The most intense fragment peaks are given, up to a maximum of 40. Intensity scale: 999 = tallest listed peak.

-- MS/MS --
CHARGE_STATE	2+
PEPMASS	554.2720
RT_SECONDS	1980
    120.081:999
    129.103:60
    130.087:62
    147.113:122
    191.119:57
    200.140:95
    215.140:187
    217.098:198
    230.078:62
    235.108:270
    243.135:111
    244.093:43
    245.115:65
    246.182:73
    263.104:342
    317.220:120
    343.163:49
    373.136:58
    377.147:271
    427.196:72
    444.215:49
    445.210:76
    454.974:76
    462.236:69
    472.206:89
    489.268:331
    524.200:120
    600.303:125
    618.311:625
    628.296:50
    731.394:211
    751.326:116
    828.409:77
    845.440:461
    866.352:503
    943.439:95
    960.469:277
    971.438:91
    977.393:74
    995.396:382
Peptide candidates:
1. FDNIQ[+0.9840]GDAVK	very strong
Modifications: deamidation on Q5
Chemical formula: C48H74N12O18
Explained intensity: 71%
Cleavages seen: 8 of 9
Protein: Trafficking protein particle complex subunit 12 (TRAPPC12, Q8WVT3)
Location: 345-354
Species: Homo sapiens
Peak annotations: 120.08 imm F; 618.31 y6+; 845.44 y8+; 263.10 b2+; 489.27 y5+; 960.47 y9+; 377.15 b3+; 235.11 a2+; 731.39 y7+; 215.14 IQ[+0.9840]-CO internal; 600.30 y6-H2O+; 147.11 y1+; 317.22 y3+; 243.14 IQ[+0.9840] internal; 943.44 y9-NH3+; 472.21 DNIQ[+0.9840] internal; 828.41 y8-NH3+; 246.18 y2+; 230.08 DN internal; 130.09 y1-NH3+; 129.10 y1-H2O+; 373.14 Q[+0.9840]GDA internal; 343.16 DNI internal; 244.09 GDA internal

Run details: Sample: Homo sapiens. Protease for the digest: trypsin. Fragmentation: HCD.